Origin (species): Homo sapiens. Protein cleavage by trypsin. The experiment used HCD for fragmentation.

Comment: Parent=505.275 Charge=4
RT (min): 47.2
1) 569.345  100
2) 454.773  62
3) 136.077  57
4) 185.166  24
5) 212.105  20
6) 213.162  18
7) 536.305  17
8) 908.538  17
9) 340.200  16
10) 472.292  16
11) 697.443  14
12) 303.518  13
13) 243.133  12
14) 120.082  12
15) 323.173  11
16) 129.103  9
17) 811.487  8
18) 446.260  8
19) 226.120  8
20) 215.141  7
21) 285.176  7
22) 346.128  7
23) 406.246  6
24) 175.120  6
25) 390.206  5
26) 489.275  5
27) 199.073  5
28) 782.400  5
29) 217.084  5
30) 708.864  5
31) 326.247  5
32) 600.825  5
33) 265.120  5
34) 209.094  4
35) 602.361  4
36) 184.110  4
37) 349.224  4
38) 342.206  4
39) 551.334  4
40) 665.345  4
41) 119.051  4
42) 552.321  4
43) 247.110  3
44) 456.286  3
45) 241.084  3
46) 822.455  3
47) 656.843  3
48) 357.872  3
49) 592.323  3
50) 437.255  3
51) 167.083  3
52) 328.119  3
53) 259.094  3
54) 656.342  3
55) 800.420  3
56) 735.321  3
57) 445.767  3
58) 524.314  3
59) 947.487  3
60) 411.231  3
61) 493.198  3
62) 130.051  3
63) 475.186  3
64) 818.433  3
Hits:
#1 LVIEFSEEYPNKPPTVR, near certain, 99%
Modified residues: none; Formula: C93H144N22O28; Calculated mass: 2017.0520 Da; Intensity explained: 85%; Source protein: Ubiquitin-conjugating enzyme E2 B (UBE2B, P63146); Residues: 55-71; Species: Homo sapiens
Assignments:
1) 569.345  100 y5
2) 454.773  62 y8 2+
3) 136.077  57 Y immonium
4) 185.166  24 a2
5) 212.105  20 internal PN
6) 213.162  18 b2
7) 536.305  17 y9 2+
8) 908.538  17 y8
9) 340.200  16 internal PNK
10) 472.292  16 y4
11) 697.443  14 y6
12) 303.518  13 y8 3+
13) 243.133  12 ?
14) 120.082  12 F immonium
15) 323.173  11 ?
16) 129.103  9 ?
17) 811.487  8 y7
18) 446.260  8 y8-NH3 2+
19) 226.120  8 ?
20) 215.141  7 ?
21) 285.176  7 y5 2+
22) 346.128  7 internal SEE
23) 406.246  6 y7 2+
24) 175.120  6 y1
25) 390.206  5 internal IEF
26) 489.275  5 internal VIEF
27) 199.073  5 internal SE-H2O
28) 782.400  5 y13 2+
29) 217.084  5 internal SE
30) 708.864  5 y12 2+
31) 326.247  5 b3
32) 600.825  5 y10 2+
33) 265.120  5 ?
34) 209.094  4 ?
35) 602.361  4 b5
36) 184.110  4 internal PN-CO
37) 349.224  4 y6 2+
38) 342.206  4 internal VIE
39) 551.334  4 y5-H2O
40) 665.345  4 y11 2+
41) 119.051  4 ?
42) 552.321  4 y5-NH3
43) 247.110  3 ?
44) 456.286  3 ?
45) 241.084  3 internal EE-H2O
46) 822.455  3 ?
47) 656.843  3 y11-H2O 2+ 13C
48) 357.872  3 y9 3+
49) 592.323  3 ?
50) 437.255  3 internal PNKP
51) 167.083  3 ?
52) 328.119  3 internal SEE-H2O
53) 259.094  3 internal EE
54) 656.342  3 y11-H2O 2+
55) 800.420  3 b7-H2O
56) 735.321  3 ?
57) 445.767  3 y8-H2O 2+
58) 524.314  3 ?
59) 947.487  3 b8
60) 411.231  3 ?
61) 493.198  3 internal EFSE
62) 130.051  3 ?
63) 475.186  3 ?
64) 818.433  3 b7